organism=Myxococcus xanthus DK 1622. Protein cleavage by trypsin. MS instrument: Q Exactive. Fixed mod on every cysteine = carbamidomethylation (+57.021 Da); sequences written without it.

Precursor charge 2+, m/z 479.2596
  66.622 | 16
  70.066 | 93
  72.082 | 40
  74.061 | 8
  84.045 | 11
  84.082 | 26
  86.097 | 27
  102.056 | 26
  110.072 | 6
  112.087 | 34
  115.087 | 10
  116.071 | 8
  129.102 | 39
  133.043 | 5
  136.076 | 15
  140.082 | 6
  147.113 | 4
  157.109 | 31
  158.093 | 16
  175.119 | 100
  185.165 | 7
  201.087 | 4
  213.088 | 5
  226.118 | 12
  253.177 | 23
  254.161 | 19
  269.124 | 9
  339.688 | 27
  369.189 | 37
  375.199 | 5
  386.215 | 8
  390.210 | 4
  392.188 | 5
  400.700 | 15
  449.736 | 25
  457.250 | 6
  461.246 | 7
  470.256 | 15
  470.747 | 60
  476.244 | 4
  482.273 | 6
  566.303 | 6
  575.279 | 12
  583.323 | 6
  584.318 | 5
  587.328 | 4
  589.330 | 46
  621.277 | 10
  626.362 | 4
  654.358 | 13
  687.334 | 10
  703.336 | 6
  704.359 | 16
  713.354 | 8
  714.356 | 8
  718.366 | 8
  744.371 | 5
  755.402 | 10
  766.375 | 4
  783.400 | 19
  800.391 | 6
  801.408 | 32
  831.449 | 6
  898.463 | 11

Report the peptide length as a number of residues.
Its length is 8 residues.

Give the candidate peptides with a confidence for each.
RPDLTAER
P(correct): 0.99

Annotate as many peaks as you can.
y1: 175.119
immonium P: 70.066
precursor-NH3 2+: 470.747
y5: 589.330
b3: 369.189
immonium R-NH3: 112.087
y7: 801.408
y1-H2O: 157.109
immonium L/I: 86.097
immonium E: 102.056
b7: 783.400
b2: 254.161
y1-NH3: 158.093
y6: 704.359
precursor-H2O 2+: 470.256
b6: 654.358
immonium E-H2O: 84.045
y6-NH3: 687.334
a7: 755.402
immonium T: 74.061
b5: 583.323
b4: 482.273
y3: 375.199
internal-PD: 213.088
a6: 626.362
internal-AE: 201.087
y4: 476.244
b7-NH3: 766.375